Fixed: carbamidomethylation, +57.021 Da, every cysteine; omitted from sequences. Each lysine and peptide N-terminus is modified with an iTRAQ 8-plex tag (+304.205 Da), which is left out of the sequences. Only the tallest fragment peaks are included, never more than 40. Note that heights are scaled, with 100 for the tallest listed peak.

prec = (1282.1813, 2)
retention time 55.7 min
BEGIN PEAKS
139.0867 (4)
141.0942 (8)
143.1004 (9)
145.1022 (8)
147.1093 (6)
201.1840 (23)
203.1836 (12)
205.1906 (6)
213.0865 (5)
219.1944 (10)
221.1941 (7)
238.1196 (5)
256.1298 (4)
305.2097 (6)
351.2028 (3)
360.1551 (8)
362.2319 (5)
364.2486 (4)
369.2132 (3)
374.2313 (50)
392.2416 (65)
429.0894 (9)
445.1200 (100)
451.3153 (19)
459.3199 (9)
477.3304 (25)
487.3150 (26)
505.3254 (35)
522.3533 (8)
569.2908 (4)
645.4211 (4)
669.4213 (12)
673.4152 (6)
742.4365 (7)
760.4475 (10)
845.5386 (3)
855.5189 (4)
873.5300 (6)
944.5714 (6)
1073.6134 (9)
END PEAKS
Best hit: SLPASLAEPDFVM[+15.9949]TDFAK [very high]
Mods: oxidation on M13
Molecular formula: C102[13C]14H183N25[15N]2O35S
Error: -0.8 ppm
Protein match: Ubiquitin-like modifier-activating enzyme 1 (Uba1, Q5U300)
Measured neutral mass: 2562.348 Da
Order taken from the database: P3-A4, P9-D15
Peak identities:
ion	m/z
y1	451.3153
y2	522.3533
y3	669.4213
b1	392.2416
b2	505.3254
b4	673.4152
b5	760.4475
b6	873.5300
b7	944.5714
b8	1073.6134
b2-H2O	487.3150
b5-H2O	742.4365
b6-H2O	855.5189
a1	364.2486
a2	477.3304
a4	645.4211
a6	845.5386
int. PD	213.0865
int. PAS-H2O	238.1196
int. PAS	256.1298
int. PDF	360.1551
int. LPAS	369.2132
int. PASLAE	569.2908
tag ion	305.2097

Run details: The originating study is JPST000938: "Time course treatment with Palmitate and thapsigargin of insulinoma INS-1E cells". The sample under study is from Rattus rattus. Sample conditions: material: INS-1E insulinoma cells; strain: INS-1E. Digestion enzyme: trypsin. Precursors were fragmented using HCD; instrument: LTQ Orbitrap Velos.